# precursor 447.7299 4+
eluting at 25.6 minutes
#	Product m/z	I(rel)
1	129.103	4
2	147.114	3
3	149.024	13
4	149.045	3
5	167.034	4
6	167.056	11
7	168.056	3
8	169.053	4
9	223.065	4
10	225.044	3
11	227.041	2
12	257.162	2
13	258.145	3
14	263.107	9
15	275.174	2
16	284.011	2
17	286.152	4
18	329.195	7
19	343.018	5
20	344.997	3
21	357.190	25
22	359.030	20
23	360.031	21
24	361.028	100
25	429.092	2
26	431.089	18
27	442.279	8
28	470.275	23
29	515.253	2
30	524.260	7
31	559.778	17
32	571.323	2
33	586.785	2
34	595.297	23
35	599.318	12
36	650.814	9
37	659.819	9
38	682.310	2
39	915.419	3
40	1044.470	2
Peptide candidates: {"REALEAAEREETQQK": "99%"}
Mods: none | Chemical formula: C72H122N24O29 | Precursor error: +5.3 ppm | Matched intensity: 41% | Cleavages seen: 8 of 14 | Neutral mass: 1786.890 Da
What each peak is: b3 at 357.190; y10++ at 595.297; b4 at 470.275; y9++ at 559.778; b5 at 599.318; y11++ at 659.819; y11-H2O++ at 650.814; a4 at 442.279; a3 at 329.195; y8++ at 524.260; y1-H2O at 129.103; b2 at 286.152; y2-NH3 at 258.145; y1 at 147.114; a5 at 571.323; y10-NH3++ at 586.785; y8-H2O++ at 515.253; y2-H2O at 257.162; y2 at 275.174

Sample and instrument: In terms of species, the sample is from Homo sapiens. Frag. method: HCD.